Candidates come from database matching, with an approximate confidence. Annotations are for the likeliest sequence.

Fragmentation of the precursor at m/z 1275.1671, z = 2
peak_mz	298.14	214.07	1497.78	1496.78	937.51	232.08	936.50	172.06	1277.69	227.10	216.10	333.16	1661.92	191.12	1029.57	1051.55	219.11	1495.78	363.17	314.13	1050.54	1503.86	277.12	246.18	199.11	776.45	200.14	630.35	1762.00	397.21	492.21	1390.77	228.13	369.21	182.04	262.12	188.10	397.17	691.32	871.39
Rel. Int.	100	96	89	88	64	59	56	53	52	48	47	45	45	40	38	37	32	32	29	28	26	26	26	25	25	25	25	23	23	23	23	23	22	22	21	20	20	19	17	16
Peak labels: 188.10 [a(2)], 216.10 [b(2)], 228.13 [internal-AVG], 246.18 [y(2)], 298.14 [internal-PEA], 363.17 [b(3)], 397.21 [internal-PEAV], 492.21 [b(4)], 630.35 [y(12)-H2O++], 776.45 [y(7)], 871.39 [b(8)-NH3], 1029.57 [y(20)++], 1277.69 [y(12)], 1390.77 [y(13)], 1503.86 [y(14)], 1661.92 [y(16)]
Candidate sequences: {"NTFEPEAVGTLISDTVVSKDTVVK": 0.90}
Modifications: none; Chemical formula: C112H185N27O40; Calculated mass: 2548.3272 Da; Error: -3.0 ppm; Bond coverage: 9 of 23

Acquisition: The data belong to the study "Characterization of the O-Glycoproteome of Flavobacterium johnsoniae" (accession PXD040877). Sample: Flavobacterium johnsoniae UW101. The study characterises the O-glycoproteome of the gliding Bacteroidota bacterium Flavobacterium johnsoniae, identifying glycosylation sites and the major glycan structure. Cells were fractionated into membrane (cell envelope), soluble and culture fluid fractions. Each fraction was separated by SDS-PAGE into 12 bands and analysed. Recorded for this sample: strain: UW101; extract: SDS-PAGE gel bands, trypsin digest. The protease used was trypsin. The mass spectrometer was Orbitrap Fusion Lumos.